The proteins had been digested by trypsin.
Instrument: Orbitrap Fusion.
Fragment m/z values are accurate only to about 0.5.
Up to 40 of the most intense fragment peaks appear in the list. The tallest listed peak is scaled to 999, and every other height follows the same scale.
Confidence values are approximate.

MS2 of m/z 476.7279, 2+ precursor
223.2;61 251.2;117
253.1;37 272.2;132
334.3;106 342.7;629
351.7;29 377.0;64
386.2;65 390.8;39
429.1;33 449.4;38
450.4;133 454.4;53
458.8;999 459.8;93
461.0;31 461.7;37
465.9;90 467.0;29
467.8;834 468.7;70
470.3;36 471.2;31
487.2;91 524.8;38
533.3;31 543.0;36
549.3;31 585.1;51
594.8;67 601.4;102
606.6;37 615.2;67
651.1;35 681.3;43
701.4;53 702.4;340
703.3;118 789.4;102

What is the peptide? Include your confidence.
YSTNTNPR, 99%

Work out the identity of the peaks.
223.2 → a2
251.2 → b2
272.2 → y2
334.3 → b3-H2O
342.7 → y6-H2O(2+)
351.7 → y6(2+)
386.2 → y3
467.8 → prec-H2O(2+)
470.3 → y4-NH3
487.2 → y4
549.3 → b5-H2O
601.4 → y5
681.3 → b6
702.4 → y6
703.3 → y6 M+1
789.4 → y7